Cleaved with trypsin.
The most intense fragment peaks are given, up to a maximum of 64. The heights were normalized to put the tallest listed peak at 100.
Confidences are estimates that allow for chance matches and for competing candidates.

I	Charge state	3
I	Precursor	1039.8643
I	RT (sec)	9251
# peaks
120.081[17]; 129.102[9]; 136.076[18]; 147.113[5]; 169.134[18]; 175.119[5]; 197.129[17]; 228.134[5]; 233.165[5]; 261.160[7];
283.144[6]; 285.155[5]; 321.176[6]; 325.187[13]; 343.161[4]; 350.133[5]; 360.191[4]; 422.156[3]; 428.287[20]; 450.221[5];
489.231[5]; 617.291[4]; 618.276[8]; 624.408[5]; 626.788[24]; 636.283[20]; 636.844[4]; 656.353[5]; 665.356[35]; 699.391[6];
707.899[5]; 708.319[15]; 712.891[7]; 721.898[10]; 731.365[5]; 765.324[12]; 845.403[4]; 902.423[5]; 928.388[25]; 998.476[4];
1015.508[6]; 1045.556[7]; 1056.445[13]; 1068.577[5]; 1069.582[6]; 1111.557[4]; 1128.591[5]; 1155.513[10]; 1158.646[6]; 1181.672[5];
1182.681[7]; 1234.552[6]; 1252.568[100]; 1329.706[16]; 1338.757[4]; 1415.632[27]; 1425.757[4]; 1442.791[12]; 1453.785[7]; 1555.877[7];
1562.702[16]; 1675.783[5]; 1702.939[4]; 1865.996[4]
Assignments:
1252.57 → y11
665.36 → b12 2+
1415.63 → y12
928.39 → y8
626.79 → y11 2+
636.28 → y6
428.29 → b4
136.08 → imm(Y)
169.13 → int PV-CO
120.08 → imm(F)
197.13 → int PV
1329.71 → b12
1562.70 → y13
708.32 → y12 2+
1056.45 → y9
325.19 → int PVQ
1442.79 → b13
765.32 → y7
721.90 → b13 2+
1155.51 → y10
129.10 → y1-H2O
618.28 → y6-H2O
261.16 → int LF
1555.88 → b14
1045.56 → b9
712.89 → b13-H2O 2+
1158.65 → b10
321.18 → y3
1234.55 → y11-H2O
450.22 → y4
233.17 → int LF-CO
624.41 → b6
350.13 → int YEG
147.11 → y1
731.37 → int PVYEEL
285.16 → int LNG
228.13 → int LN
656.35 → b12-H2O 2+
1675.78 → y14
489.23 → int PVYE
636.84 → b11 2+
1425.76 → b13-NH3
617.29 → int PVQYE
1866.00 → b16
1702.94 → b15
360.19 → int PVY
422.16 → int YEE
Peptide: KSVLPVYEELNGLLFYPVQYEGEESSK - 0.99
Molecular formula: C144H217N31O46
Intensity explained: 87%
Bond coverage: 18 of 26
Measured neutral mass: 3116.571 Da
Stretches of unproven order: K1-L4, P5-V6, Y7-E9, G22-E23